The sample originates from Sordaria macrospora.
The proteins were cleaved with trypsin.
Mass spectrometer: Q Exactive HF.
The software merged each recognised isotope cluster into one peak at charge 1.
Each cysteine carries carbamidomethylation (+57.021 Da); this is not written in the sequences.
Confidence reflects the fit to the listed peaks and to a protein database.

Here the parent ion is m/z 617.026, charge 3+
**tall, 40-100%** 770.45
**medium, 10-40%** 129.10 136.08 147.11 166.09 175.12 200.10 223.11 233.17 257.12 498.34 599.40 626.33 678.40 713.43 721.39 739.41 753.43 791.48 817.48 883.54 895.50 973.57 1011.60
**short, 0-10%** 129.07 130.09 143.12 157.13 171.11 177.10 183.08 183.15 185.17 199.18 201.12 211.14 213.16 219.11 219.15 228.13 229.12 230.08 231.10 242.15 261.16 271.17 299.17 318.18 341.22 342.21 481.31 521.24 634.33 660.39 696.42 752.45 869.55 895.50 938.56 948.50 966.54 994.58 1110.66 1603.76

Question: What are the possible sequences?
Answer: AQGIAQGLVGAIGNTPLIR
Probability correct: 0.99

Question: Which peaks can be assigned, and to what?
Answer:
m/z 770.45: y7
m/z 498.34: y4
m/z 1011.60: y10
m/z 739.41: b8
m/z 883.54: y8
m/z 713.43: y6
m/z 200.10: b2
m/z 175.12: y1
m/z 753.43: y7-NH3
m/z 257.12: b3
m/z 626.33: b7
m/z 721.39: b8-H2O
m/z 599.40: y5
m/z 752.45: y7-H2O
m/z 143.12: int(GI-CO)
m/z 183.15: int(PL-CO)
m/z 171.11: int(GI)
m/z 211.14: int(PL)
m/z 183.08: b2-NH3
m/z 228.13: int(VGA)
m/z 299.17: int(QGI)
m/z 271.17: y2-NH3
m/z 242.15: int(GIA)
m/z 129.07: int(GA)
m/z 994.58: y10-NH3
m/z 481.31: y4-NH3
m/z 966.54: b11
m/z 341.22: int(LVGA)
m/z 895.50: b10
m/z 185.17: int(LV-CO)
m/z 213.16: int(LV)
m/z 1110.66: y11